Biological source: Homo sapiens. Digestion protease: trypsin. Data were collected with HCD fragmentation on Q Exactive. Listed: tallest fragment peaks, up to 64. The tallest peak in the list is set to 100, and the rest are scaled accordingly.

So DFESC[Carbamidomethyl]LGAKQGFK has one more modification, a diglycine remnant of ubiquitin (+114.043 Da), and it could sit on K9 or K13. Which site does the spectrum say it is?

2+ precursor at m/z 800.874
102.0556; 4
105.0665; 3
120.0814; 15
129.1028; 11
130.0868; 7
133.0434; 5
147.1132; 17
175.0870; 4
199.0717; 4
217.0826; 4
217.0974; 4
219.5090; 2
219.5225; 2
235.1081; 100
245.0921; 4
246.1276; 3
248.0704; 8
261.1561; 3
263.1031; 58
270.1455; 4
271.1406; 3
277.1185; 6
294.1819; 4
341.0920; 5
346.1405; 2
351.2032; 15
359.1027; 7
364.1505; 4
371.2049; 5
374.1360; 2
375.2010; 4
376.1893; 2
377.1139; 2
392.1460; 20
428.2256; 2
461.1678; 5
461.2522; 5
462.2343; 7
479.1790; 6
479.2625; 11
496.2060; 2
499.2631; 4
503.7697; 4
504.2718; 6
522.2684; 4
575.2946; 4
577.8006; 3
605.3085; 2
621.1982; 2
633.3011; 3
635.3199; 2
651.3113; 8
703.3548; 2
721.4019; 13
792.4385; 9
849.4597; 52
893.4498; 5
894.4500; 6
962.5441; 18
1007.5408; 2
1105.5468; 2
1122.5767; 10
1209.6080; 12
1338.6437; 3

The site is K9, and the peptide is written DFESC[Carbamidomethyl]LGAK[GG]QGFK. For y1+ at 147.1132, y3+ at 351.2032 and y4+ at 479.2625, K9 gives a match and placement on K13 gives none.

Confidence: 0.99
Matched peaks: {"immonium E": 102.0556, "immonium F": 120.0814, "y1-H2O+": 129.1028, "y1-NH3+": 130.0868, "immonium C(cam)": 133.0434, "y1+": 147.1132, "ES-H2O internal": 199.0717, "ES internal": 217.0826, "a2+": 235.1081, "b2-H2O+": 245.0921, "SC[Carbamidomethyl] internal": 248.0704, "b2+": 263.1031, "FE internal": 277.1185, "y2+": 294.1819, "y3+": 351.2032, "ESC[Carbamidomethyl]-H2O internal": 359.1027, "a3+": 364.1505, "K[GG]Q internal": 371.2049, "b3-H2O+": 374.1360, "ESC[Carbamidomethyl] internal": 377.1139, "b3+": 392.1460, "K[GG]QG internal": 428.2256, "b4-H2O+": 461.1678, "y4-H2O+": 461.2522, "y4-NH3+": 462.2343, "b4+": 479.1790, "y4+": 479.2625, "GAK[GG]Q internal": 499.2631, "K[GG]QGF internal": 575.2946, "y10++": 605.3085, "b5-H2O+": 621.1982, "y5+": 721.4019, "y6+": 792.4385, "y7+": 849.4597, "y8+": 962.5441, "y9-NH3+": 1105.5468, "y9+": 1122.5767, "y10+": 1209.6080, "y11+": 1338.6437}